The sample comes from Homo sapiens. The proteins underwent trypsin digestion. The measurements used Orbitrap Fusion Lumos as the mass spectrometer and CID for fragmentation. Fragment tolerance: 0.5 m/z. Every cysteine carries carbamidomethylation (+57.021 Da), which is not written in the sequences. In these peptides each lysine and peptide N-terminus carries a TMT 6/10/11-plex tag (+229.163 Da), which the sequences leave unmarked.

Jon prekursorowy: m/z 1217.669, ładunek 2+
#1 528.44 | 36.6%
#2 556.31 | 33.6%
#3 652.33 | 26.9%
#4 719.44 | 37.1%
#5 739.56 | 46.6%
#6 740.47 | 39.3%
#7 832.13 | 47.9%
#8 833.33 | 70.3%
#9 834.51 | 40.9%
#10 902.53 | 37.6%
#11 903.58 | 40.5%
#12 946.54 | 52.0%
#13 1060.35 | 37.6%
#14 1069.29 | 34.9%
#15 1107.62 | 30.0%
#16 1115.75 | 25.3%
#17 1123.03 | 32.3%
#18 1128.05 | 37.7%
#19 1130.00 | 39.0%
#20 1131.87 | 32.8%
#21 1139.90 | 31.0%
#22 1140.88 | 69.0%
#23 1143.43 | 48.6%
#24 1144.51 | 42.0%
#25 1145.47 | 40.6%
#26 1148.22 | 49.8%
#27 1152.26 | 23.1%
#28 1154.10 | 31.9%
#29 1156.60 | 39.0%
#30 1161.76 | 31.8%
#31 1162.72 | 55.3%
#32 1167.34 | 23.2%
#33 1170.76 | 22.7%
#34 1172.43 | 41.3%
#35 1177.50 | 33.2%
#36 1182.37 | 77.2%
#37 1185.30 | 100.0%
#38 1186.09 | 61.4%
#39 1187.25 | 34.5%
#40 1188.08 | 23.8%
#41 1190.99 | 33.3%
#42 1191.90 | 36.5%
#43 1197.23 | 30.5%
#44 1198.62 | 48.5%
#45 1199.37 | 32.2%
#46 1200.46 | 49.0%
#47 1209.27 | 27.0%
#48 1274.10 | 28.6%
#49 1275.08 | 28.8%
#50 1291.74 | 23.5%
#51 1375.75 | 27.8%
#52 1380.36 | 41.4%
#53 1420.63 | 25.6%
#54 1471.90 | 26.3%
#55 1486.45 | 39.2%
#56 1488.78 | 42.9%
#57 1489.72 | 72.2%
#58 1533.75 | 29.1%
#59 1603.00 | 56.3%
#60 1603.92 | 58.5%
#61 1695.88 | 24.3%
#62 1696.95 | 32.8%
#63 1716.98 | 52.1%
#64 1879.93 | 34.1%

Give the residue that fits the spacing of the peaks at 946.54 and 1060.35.
Taking the difference yields 113.81, in agreement with asparagine (N), residue mass 114.04.

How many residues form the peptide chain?
16 residues.

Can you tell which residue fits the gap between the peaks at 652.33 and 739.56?
The separation is 87.23, consistent with serine (S) at residue mass 87.03.

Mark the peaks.
528.44,a3
556.31,b3
652.33,y3
719.44,b4
739.56,y4
833.33,b5
834.51,b5 iso1
902.53,y5
946.54,b6
1060.35,b7
1161.76,b8
1488.78,y10
1695.88,b12

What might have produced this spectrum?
{"VVQYNINTEELYSYLK": "99%"}

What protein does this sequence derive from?
Actin-related protein 10 (ACTR10, Q9NZ32), residues 54 to 69.